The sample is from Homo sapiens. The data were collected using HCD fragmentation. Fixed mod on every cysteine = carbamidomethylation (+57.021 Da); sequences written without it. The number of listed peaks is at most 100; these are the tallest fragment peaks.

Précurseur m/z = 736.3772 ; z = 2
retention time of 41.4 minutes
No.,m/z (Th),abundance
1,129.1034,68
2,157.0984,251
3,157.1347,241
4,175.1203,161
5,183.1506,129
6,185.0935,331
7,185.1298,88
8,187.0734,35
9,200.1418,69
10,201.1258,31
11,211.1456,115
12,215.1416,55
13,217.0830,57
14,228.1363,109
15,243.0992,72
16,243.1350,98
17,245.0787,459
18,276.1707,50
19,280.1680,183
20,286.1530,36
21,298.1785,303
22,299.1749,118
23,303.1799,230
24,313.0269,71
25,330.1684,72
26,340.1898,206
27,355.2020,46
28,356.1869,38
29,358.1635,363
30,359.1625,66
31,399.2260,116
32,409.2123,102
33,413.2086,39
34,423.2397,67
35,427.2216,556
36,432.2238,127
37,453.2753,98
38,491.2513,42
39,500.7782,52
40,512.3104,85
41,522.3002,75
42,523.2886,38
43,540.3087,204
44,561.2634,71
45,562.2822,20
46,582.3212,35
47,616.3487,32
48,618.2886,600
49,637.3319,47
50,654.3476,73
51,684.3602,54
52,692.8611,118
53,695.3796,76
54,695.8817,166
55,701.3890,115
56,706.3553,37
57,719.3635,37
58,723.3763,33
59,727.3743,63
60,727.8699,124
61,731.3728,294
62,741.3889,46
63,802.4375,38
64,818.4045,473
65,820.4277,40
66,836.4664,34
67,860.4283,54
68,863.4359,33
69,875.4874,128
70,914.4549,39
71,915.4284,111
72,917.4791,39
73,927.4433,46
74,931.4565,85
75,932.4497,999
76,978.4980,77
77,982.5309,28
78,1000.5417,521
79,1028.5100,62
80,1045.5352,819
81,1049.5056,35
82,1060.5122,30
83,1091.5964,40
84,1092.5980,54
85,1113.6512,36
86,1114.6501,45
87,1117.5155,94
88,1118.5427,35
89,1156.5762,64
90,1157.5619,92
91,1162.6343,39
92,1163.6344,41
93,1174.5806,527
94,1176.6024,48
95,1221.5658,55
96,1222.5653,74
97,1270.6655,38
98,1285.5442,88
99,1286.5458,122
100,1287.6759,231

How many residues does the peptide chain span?
It contains 13 residues.

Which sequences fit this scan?
- SPLELNSLGEEQR (almost certain)

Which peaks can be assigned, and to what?
157.0984 a2, 175.1203 y1, 183.1506 internal-PL-CO, 185.0935 b2, 187.0734 internal-GE, 200.1418 internal-LN-CO, 201.1258 internal-SL, 211.1456 internal-PL, 215.1416 internal-LE-CO, 228.1363 internal-LN, 243.1350 internal-LE, 280.1680 b3-H2O, 286.1530 y2-NH3, 298.1785 b3, 303.1799 y2, 340.1898 internal-PLE, 399.2260 a4, 409.2123 b4-H2O, 427.2216 b4, 432.2238 y3, 453.2753 internal-PLEL, 512.3104 a5, 522.3002 b5-H2O, 540.3087 b5, 561.2634 y4, 618.2886 y5, 654.3476 b6, 692.8611 y12++, 723.3763 b7-H2O, 727.3743 prec-H2O++, 727.8699 prec-NH3++, 731.3728 y6, 741.3889 b7, 818.4045 y7, 915.4284 y8-NH3, 932.4497 y8, 1028.5100 y9-NH3, 1045.5352 y9, 1156.5762 y10-H2O, 1157.5619 y10-NH3, 1174.5806 y10

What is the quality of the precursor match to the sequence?
Theory gives m/z 736.3730; the error is then +5.7 ppm.

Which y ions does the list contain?
y1, y2, y3, y4, y5, y6, y7, y8, y9, y10 and y12.

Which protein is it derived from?
Cadherin-8 (CDH8, P55286), residues 42 to 54.

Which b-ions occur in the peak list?
b2, b3, b4, b5, b6 and b7.